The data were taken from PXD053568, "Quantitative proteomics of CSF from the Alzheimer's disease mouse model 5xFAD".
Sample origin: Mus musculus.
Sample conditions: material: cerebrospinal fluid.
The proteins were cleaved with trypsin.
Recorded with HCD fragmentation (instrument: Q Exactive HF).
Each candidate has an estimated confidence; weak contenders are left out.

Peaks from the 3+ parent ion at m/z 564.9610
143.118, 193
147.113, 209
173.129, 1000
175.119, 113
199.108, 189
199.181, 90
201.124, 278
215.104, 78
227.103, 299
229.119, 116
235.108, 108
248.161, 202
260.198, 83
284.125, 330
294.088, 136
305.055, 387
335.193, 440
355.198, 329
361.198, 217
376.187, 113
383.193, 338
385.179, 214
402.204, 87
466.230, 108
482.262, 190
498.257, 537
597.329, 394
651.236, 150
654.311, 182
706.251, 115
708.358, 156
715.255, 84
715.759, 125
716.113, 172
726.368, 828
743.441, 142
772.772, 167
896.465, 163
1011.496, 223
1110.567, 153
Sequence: SLPEGVVDGIEVYSTK
Estimated confidence: near certain, 99%
PTMs: none
Molecular formula: C75H121N17O27
Calculated mass: 1691.8618 Da
Precursor mass error: -0.4 ppm
Share of listed intensity explained: 66%
Bonds covered: 10 of 15
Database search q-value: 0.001
From protein: Inter-alpha-trypsin inhibitor heavy chain H3 (Itih3, Q61704)
Precursor neutral mass: 1691.861 Da
Residues the ladder does not order: S1-L2, P3-V6, G9-I10
Fragment annotation:
mz,ion
173.129,a2
726.368,y6
498.257,y4
335.193,y3
597.329,y5
383.193,PEGV internal
284.125,PEG internal
227.103,PE internal
201.124,b2
1011.496,y9
147.113,y1
248.161,y2
482.262,PEGVV internal
199.108,PE-CO internal
896.465,y8
708.358,y6-H2O
1110.567,y10
229.119,EV internal
466.230,b5-H2O
215.104,VD internal